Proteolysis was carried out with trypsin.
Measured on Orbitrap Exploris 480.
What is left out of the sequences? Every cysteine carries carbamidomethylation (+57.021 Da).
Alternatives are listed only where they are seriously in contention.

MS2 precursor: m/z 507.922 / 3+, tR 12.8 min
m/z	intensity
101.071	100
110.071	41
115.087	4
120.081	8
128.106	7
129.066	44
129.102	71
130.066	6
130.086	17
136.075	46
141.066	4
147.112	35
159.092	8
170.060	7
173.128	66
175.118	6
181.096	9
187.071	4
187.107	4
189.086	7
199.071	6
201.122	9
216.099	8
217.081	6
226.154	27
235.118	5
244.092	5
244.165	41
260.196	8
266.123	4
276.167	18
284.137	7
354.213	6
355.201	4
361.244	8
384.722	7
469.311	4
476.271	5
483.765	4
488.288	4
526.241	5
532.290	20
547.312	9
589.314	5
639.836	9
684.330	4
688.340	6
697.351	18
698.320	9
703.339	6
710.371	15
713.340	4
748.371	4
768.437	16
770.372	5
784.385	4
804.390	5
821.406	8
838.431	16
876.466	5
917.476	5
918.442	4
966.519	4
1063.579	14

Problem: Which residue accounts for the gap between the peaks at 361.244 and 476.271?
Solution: For a gap of 115.027, the match is aspartate (D), with residue mass 115.027.

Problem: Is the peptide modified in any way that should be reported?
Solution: No modifications to list.

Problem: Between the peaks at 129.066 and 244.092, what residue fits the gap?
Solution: The gap amounts to 115.026; the matching residue is aspartate (D) at residue mass 115.027.

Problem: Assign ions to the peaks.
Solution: [(147.112, "y1 +K"), (260.196, "y2 +I"), (361.244, "y3 +T"), (476.271, "y4 +D"), (547.312, "y5 +A"), (710.371, "y6 +Y"), (838.431, "y7 +Q"), (966.519, "y8 +K"), (483.765, "y8++"), (1063.579, "y9 +P"), (532.290, "y9++"), (589.314, "y10++ +N"), (639.836, "y11++ +T"), (697.351, "y12++ +D"), (129.066, "b2 +GA"), (244.092, "b3 +D"), (684.330, "b7"), (129.102, "y1-H2O"), (130.086, "y1-NH3"), (821.406, "y7-NH3"), (101.071, "a2"), (216.099, "a3"), (187.071, "internal-AD"), (189.086, "internal-DT-CO"), (199.071, "internal-DT-H2O"), (217.081, "internal-DT"), (226.154, "internal-PK"), (354.213, "internal-PKQ"), (703.339, "internal-PKQYAD"), (136.075, "immonium Y")]

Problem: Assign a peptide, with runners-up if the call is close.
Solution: GADTNPKQYADTIK
How sure: confident, 99%
Likely co-fragmented peptide: HKEMPFPK, 2+, precursor 507.26. Ions: y2 244.165, y4 488.288, b4 526.241, y6 748.371, y7 876.466